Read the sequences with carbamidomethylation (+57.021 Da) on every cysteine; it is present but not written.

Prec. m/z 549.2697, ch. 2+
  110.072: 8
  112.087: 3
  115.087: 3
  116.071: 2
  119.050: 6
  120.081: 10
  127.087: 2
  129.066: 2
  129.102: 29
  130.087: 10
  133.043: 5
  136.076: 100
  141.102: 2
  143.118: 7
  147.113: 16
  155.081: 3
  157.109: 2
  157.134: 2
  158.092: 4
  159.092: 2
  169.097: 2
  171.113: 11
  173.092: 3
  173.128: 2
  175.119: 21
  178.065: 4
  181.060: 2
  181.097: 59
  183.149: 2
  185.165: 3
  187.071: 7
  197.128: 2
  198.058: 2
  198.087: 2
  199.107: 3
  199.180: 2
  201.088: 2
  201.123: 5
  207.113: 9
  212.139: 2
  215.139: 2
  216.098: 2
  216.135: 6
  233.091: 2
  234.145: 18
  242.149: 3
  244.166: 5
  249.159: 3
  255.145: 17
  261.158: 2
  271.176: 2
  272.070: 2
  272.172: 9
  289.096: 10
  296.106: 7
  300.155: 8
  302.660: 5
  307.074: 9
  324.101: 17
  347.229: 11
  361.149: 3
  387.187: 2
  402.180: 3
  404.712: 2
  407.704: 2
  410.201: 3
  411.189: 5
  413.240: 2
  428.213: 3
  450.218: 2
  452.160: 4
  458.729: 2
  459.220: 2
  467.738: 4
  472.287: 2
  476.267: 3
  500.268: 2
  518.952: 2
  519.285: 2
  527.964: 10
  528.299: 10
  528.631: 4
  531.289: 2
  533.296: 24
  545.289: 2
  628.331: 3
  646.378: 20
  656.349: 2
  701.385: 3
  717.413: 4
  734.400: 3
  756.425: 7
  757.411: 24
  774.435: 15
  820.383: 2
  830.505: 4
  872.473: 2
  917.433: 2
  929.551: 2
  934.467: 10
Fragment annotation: 136.076: Y immonium | 129.102: y1-18 | 533.296: y5 | 757.411: y7-17 | 646.378: y6 | 234.145: y2 | 324.101: b2 | 147.113: y1 | 774.435: y7 | 171.113: int. LG | 347.229: y3 | 934.467: y8 | 130.087: y1-17 | 289.096: int. CQ | 300.155: int. LGE | 296.106: a2 | 187.071: int. GE | 756.425: y7-18 | 143.118: int. LG-28 | 216.135: y2-18 | 201.123: int. LS | 133.043: C(cam) immonium | 452.160: b3 | 467.738: y8^2 | 402.180: int. CQL | 242.149: int. QL | 428.213: int. QLGE | 476.267: y4 | 917.433: y8-17 | 173.128: int. LS-28 | 413.240: int. LGEL | 459.220: y8-17^2 | 458.729: y8-18^2 | 387.187: int. GELS
Putative peptide: YCQLGELSK (prob. 99%)
Modified residues: only the fixed ones | Calculated mass: 1096.5223 Da | Mass error: +2.3 ppm | Share of listed intensity explained: 56% | Backbone bonds with an ion: 8 of 8 | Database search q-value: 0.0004 | From protein: 60S ribosomal protein L13a (LOC100846133, I1H4D4) | Precursor neutral mass: 1096.525 Da | Order not fixed by the main ion series: none

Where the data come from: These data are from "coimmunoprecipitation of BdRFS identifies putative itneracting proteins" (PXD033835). In terms of species, the sample is from Brachypodium distachyon. Co-IP eluates run briefly on 12.5% SDS-PAGE, excised as single band, reduced, alkylated, in-gel trypsin digested; nanoLC on C18 PepMap 25 cm, 30 min gradient; Q Exactive HF-X top-15 DDA with HCD. Recorded for this sample: material: leaf; health: healthy; extract: co-immunoprecipitation eluate, in-gel trypsin digest. Peptides were produced with trypsin as the protease. Fragment ions were generated by HCD.